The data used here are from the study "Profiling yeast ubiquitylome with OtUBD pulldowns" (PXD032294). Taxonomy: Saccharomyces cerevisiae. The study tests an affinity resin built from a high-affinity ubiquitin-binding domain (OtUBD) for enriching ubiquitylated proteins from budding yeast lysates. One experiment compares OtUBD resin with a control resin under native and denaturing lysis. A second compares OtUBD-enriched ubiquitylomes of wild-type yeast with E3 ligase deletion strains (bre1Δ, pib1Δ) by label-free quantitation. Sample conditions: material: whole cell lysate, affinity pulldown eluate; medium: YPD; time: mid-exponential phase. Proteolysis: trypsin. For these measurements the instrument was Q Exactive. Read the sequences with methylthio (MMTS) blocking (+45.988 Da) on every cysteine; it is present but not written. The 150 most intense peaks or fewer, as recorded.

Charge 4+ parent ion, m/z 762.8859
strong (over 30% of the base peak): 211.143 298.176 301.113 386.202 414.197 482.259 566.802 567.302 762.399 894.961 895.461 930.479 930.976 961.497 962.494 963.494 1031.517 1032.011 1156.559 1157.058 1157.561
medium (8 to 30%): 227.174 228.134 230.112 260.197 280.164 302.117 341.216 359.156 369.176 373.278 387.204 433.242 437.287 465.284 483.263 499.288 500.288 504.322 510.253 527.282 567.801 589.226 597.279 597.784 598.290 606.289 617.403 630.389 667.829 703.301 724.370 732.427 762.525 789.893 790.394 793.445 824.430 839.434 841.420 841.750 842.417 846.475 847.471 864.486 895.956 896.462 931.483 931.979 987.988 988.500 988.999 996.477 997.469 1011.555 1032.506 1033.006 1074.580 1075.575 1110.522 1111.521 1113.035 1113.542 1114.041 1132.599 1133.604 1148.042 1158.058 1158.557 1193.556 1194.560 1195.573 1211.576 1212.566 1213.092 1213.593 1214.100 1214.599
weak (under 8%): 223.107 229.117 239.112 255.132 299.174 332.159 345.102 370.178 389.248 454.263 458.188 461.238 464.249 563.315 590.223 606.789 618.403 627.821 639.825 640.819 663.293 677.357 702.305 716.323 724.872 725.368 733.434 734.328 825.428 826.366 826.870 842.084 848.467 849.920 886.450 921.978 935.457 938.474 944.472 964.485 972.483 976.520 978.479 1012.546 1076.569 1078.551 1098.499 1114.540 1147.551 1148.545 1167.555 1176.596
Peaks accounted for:
y7 839.43
y9 1132.60
y9²⁺ 566.80
y11²⁺ 667.83
y12²⁺ 724.37
y13²⁺ 789.89
y15²⁺ 894.96
y16²⁺ 930.48
y17²⁺ 987.99
y18²⁺ 1031.52
y19²⁺ 1113.04
y20²⁺ 1156.56
y21²⁺ 1213.09
y22³⁺ 841.42
b3 301.11
b4 414.20
b5 527.28
y15-NH3²⁺ 886.45
y16-NH3²⁺ 921.98
y20-H2O²⁺ 1147.55
y20-NH3²⁺ 1148.04
b5-NH3 510.25
a4 386.20
a5 499.29
PLS-H2O internal 280.16
PLS internal 298.18
NLL internal 341.22
PLSY internal 461.24
PLSYSD internal 663.29
b3 M+1 302.12
a4 M+1 387.20
a5 M+1 500.29
y9²⁺ M+1 567.30
y9²⁺ M+2 567.80
y12²⁺ M+1 724.87
y12²⁺ M+2 725.37
y13²⁺ M+1 790.39
y22³⁺ M+1 841.75
y22³⁺ M+2 842.08
y22³⁺ M+3 842.42
y15²⁺ M+1 895.46
y15²⁺ M+2 895.96
y15²⁺ M+3 896.46
y16²⁺ M+1 930.98
y16²⁺ M+2 931.48
y16²⁺ M+3 931.98
y18²⁺ M+1 1032.01
y18²⁺ M+2 1032.51
y18²⁺ M+3 1033.01
y19²⁺ M+1 1113.54
y19²⁺ M+2 1114.04
y19²⁺ M+3 1114.54
y9 M+1 1133.60
y20-NH3²⁺ M+1 1148.55
y20²⁺ M+1 1157.06
y20²⁺ M+2 1157.56
y20²⁺ M+3 1158.06
y21²⁺ M+1 1213.59
y21²⁺ M+2 1214.10
y21²⁺ M+3 1214.60
Possible peptides:
1. GENLLPLSYSDAPIMISDHRPVYAAYR [99%]
Modifications: none | Monoisotopic mass: 3047.5175 Da | Precursor mass error: -1.0 ppm | Explained intensity: 54% | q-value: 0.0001 | Protein: Polyphosphatidylinositol phosphatase INP53 (INP53, Q12271) | Residues: 831-857 | Organism: Saccharomyces cerevisiae | Observed mass: 3047.514 Da